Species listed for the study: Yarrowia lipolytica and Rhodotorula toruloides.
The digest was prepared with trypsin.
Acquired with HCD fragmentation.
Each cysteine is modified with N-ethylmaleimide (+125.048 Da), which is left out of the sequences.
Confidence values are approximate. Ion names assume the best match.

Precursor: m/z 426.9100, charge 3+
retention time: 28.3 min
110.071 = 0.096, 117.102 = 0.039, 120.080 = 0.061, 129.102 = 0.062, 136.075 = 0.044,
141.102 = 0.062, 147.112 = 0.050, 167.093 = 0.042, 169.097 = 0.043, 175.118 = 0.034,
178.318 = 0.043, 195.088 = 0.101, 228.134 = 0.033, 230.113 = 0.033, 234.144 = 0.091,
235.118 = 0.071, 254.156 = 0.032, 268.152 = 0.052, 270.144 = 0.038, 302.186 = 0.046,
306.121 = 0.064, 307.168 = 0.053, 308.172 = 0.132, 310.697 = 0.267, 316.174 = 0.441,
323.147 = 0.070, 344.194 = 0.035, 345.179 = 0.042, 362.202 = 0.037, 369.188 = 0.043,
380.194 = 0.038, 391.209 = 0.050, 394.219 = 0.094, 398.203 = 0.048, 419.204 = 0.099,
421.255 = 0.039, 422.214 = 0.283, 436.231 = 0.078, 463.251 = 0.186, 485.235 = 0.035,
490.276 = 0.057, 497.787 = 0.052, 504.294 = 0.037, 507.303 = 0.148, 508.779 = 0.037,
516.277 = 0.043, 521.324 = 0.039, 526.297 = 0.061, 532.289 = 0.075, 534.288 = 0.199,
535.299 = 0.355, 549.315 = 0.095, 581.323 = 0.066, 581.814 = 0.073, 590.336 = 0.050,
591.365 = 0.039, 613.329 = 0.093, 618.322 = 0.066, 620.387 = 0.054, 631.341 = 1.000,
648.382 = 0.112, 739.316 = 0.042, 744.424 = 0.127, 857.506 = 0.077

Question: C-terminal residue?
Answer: That is lysine (K).

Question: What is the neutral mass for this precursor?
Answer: Result 1277.708 Da; calc: (m/z − 1.00728) × 3.

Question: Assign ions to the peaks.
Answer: y1 +K at 147.112, y2 +S at 234.144, y3 +Q at 362.202, y4 +T at 463.251, y5 +A at 534.288, y6 +P at 631.341, y6++ at 316.174, y7 +L at 744.424, y8 +L at 857.506, y9++ +H at 497.787, y10++ +G at 526.297, b2 +VQ at 228.134, b4 +GH at 422.214, b5 +L at 535.299, b5++ at 268.152, b6 +L at 648.382, y1-H2O at 129.102, y3-H2O at 344.194, y3-NH3 at 345.179, y5-H2O at 516.277, y6-H2O at 613.329, y6-H2O++ at 307.168, y11-H2O++ at 581.323, y11-NH3++ at 581.814, a4 at 394.219, a5 at 507.303, a6 at 620.387, internal PA-CO at 141.102, internal GH-CO at 167.093, internal PA at 169.097, internal GH at 195.088, internal TQ at 230.113, internal PAT at 270.144, internal GHL at 308.172, internal QGH at 323.147, internal PATQ at 398.203, internal GHLL at 421.255, internal QGHL at 436.231, internal PATQS at 485.235, immonium H at 110.071

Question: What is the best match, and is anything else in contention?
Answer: VQGHLLPATQSK (almost certain)

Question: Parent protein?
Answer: Voltage-dependent ion-selective channel (Rt10032_c13g4990, A0A511KKS7, Rhodotorula toruloides), residues 114 to 125; it is shared, with other genes numbering 2.

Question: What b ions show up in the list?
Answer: b2, b4, b5 and b6.

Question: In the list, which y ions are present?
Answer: y1, y2, y3, y4, y5, y6, y7, y8, y9 and y10.